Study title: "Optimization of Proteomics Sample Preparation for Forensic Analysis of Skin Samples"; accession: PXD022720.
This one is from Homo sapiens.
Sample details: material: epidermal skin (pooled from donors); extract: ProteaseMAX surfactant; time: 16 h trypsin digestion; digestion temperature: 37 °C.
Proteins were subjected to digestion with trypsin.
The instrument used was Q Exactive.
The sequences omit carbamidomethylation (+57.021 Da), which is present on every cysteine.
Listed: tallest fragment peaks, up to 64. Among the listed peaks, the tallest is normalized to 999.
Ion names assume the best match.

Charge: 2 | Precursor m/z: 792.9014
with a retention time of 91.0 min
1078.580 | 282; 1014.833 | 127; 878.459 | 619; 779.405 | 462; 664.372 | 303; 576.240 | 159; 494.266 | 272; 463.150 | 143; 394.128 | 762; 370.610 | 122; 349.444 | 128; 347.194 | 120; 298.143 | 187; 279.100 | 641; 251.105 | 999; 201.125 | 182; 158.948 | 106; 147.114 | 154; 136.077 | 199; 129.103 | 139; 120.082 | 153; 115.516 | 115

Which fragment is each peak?
immonium F (120.082) | y1-H2O (129.103) | immonium Y (136.077) | y1 (147.114) | LS internal (201.125) | a2 (251.105) | b2 (279.100) | y3 (347.194) | b3 (394.128) | y4 (494.266) | b5-H2O (576.240) | y6 (664.372) | y7 (779.405) | y10 (1078.580)

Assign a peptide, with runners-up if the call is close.
DYDLSIVN[Deamidated]GLFAEK
Match confidence: 99%
Next best: none

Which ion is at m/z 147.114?
The ion y1 gives the peak at m/z 147.114; it corresponds to the last residue (K), charge 1+.